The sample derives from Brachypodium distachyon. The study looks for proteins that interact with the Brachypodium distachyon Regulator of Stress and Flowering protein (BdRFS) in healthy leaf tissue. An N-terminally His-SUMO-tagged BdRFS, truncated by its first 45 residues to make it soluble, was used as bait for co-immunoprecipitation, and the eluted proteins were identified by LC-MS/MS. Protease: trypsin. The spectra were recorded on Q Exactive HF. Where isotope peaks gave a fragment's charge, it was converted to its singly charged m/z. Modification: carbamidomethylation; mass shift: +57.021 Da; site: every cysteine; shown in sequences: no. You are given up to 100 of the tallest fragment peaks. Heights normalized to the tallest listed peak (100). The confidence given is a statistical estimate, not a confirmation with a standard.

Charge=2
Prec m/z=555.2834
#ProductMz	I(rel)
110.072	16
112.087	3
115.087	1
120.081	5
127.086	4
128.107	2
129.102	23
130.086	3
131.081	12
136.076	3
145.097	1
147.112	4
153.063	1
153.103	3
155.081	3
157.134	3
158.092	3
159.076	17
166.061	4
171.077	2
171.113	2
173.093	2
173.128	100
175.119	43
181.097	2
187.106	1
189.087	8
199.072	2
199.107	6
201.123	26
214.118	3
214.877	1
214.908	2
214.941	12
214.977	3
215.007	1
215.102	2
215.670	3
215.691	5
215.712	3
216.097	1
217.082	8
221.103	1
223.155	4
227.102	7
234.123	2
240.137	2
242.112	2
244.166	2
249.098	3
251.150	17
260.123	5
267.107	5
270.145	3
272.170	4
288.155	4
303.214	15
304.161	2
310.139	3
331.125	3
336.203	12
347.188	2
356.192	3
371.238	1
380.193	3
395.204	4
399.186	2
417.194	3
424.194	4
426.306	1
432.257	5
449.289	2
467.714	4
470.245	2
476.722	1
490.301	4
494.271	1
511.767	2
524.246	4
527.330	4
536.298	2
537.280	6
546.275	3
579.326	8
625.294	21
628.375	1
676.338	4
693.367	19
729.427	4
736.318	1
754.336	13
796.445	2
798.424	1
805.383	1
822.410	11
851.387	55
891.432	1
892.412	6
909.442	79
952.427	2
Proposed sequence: SLSENFEKR
P(correct): 0.99
Runners-up: none
Modifications: none
Molecular formula: C47H76N14O17
Calculated monoisotopic mass: 1108.5513 Da
Matched intensity: 50%
Backbone bonds with an ion: 8 of 8
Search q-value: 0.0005
Species: Brachypodium distachyon
Observed mass: 1108.552 Da
Interpreted peaks:
y1: 175.119
y2: 303.214
y3: 432.257
y4: 579.326
y5: 693.367
y5 2+: 347.188
y6: 822.410
y7: 909.442
y8 2+: 511.767
b2: 201.123
b3: 288.155
b4: 417.194
y1-NH3: 158.092
y5-NH3: 676.338
y6-NH3: 805.383
y7-H2O: 891.432
y7-NH3: 892.412
b3-H2O: 270.145
b4-H2O: 399.186
a2: 173.128
p-H2O 2+: 546.275
internal-SE-CO: 189.087
internal-SE-H2O: 199.072
internal-SE: 217.082
internal-SEN: 331.125
Imm-R-NH3: 112.087
Imm-F: 120.081